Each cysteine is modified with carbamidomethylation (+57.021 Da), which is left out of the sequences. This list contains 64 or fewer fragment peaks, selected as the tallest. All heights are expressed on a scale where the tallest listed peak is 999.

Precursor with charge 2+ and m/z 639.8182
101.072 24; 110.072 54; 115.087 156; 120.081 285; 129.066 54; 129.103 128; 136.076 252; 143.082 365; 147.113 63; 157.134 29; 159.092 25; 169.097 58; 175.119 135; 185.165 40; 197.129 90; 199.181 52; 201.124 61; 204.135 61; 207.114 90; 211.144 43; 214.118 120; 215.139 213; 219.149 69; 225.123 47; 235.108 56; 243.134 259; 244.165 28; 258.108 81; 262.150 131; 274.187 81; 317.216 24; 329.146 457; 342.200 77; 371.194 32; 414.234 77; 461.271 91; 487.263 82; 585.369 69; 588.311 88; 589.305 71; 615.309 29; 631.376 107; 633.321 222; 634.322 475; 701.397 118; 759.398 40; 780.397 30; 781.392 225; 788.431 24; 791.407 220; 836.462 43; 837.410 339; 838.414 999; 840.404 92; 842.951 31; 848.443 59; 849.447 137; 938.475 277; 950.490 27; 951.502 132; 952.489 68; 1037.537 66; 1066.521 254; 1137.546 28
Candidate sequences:
  AAADIGFPMMVR [0.99]
Modified residues: none; Calculated monoisotopic mass: 1277.6260 Da; Mass error: -3.3 ppm; Protein match: Carbamoyl phosphate synthase arginine-specific large chain (Tb05.6E7.720, Q57U86); Residues: 523-534; Residues the ladder does not order: P8-M10
Ions assigned: 329.146 (b4), 143.082 (b2), 837.410 (y7), 120.081 (imm F), 633.321 (y5), 115.087 (a2), 175.119 (y1), 214.118 (b3), 274.187 (y2), 258.108 (AAD internal), 371.194 (AADI internal), 780.397 (y6), 950.490 (y8)

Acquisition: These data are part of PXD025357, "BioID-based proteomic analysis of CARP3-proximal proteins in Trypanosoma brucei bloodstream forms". Organism(s): Trypanosoma brucei. Sample conditions: material: cells; time: bloodstream form. Protease for the digest: trypsin. Note that the instrument was Q Exactive. Fragment peaks have been charge-reduced to 1+ wherever their charge could be determined.